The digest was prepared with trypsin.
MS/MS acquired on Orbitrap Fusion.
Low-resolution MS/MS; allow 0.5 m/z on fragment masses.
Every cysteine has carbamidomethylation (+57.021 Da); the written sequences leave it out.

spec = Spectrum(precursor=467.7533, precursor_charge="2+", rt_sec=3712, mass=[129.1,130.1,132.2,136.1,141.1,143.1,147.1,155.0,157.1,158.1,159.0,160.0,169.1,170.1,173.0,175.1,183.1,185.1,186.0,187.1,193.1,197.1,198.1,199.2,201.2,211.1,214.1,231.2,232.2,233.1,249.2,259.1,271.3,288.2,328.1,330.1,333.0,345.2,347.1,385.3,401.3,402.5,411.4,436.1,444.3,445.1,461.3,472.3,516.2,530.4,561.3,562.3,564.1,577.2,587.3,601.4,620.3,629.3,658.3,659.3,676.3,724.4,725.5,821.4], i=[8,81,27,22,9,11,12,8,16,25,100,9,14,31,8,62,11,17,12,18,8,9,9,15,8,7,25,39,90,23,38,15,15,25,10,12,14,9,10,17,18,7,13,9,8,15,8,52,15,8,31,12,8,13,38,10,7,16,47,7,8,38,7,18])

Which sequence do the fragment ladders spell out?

The precursor ion at m/z 467.7533 carries charge 2+, so its neutral mass is 933.492 Da.

The y ladder begins at 19.018 (water plus a proton) and is read from the C-terminus:
y1 175.1: +156.1 = R
y2 288.2: +113.1 = L/I
y3 401.3: +113.1 = L/I
y4 472.3: +71.0 = A
y5 587.3: +115.0 = D
y6 658.3: +71.0 = A
Last y ion to whole peptide (MH+): 276.2 = a gap consistent with E + F, or E + M(+15.99), or L/I + Y

The steps fix [gap 276.2]ADALLR, where a mass stands for residues that they leave open. Mass does not tell L from I, so L stands for either.

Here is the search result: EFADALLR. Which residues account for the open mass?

276.2: EF, 276.111 by calculation
Whole peptide: calculated 933.492 Da, measured 933.492.

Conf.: 99%
Ion assignments:
| m/z | ion |
|---|---|
| 175.1 | y_1 |
| 288.2 | y_2 |
| 401.3 | y_3 |
| 472.3 | y_4 |
| 587.3 | y_5 |
| 658.3 | y_6 |
| 157.1 | y_1-H2O |
| 158.1 | y_1-NH3 |
| 259.1 | b_2-H2O |
| 330.1 | b_3-H2O |
| 445.1 | b_4-H2O |
| 516.2 | b_5-H2O |
| 629.3 | b_6-H2O |
| 249.2 | a_2 |
| 659.3 | y_6 isotope |